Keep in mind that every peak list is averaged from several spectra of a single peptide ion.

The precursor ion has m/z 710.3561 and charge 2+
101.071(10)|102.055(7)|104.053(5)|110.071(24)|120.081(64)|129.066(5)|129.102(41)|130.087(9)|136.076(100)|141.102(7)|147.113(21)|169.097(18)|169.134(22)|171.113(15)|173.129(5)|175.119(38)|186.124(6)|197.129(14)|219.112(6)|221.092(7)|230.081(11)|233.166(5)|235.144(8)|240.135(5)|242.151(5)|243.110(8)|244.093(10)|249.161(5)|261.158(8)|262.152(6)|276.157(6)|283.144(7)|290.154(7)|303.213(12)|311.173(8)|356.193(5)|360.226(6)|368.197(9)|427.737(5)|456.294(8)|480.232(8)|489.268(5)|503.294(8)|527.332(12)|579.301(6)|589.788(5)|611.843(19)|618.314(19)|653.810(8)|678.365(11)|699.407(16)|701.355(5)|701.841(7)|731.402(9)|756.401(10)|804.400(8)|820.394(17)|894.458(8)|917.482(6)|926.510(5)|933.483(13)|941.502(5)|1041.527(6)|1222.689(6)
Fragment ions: 175.119 (y1 +R); 303.213 (y2 +K); 503.294 (y4 +AE); 618.314 (y5 +D); 820.394 (y6 +W[Oxidation]); 933.483 (y7 +I); 589.788 (y9^2 +NM); 653.810 (y11^2 +GA); 171.113 (b2 +IG); 242.151 (b3 +A); 356.193 (b4 +N); 701.355 (prec-H2O^2); 701.841 (prec-NH3^2); 243.110 (int GAN); 102.055 (imm(E)); 104.053 (imm(M))
Candidate peptides:
- IGANMIW[Oxidation]DAEKR (uncertain, 60%)
- IGANM[Oxidation]IWDAEKR (outside chance, 35%)
From protein: Cysteine synthase A (cysK, P0ABK5)

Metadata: Material from Escherichia coli was analysed. Fragmented using HCD.